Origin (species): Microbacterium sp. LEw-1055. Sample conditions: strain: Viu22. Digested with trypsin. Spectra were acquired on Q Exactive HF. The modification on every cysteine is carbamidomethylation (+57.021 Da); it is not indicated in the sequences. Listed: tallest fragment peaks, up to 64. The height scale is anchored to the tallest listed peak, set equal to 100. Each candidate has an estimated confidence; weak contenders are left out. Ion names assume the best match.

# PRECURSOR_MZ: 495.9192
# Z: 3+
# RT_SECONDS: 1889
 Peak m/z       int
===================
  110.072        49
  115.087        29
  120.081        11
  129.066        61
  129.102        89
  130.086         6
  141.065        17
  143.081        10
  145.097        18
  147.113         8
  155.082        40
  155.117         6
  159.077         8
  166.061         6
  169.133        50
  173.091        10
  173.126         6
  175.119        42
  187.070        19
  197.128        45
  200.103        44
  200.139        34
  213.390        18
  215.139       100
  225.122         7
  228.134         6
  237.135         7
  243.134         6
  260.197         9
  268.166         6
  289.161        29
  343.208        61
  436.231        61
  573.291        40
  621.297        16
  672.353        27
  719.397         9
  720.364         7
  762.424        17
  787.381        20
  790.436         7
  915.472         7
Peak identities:
* 110.072 = immonium H
* 120.081 = immonium F
* 175.119 = y1+
* 200.103 = int(AAG)
* 215.139 = a2+
* 225.122 = b2-H2O+
* 243.134 = b2+
* 289.161 = y3+
* 436.231 = y4+
* 573.291 = y5+
* 672.353 = y6+
* 787.381 = y7+
* 915.472 = y8+
Likeliest peptide: ELAAGEKDVHFGGR
Probability: 0.99
Chemical formula: C64H100N20O21
Calculated monoisotopic mass: 1484.7372 Da
Explained intensity: 41%
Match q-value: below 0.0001
Observed mass: 1484.736 Da
Residues whose order the peaks leave open: E1-L2, A3-E6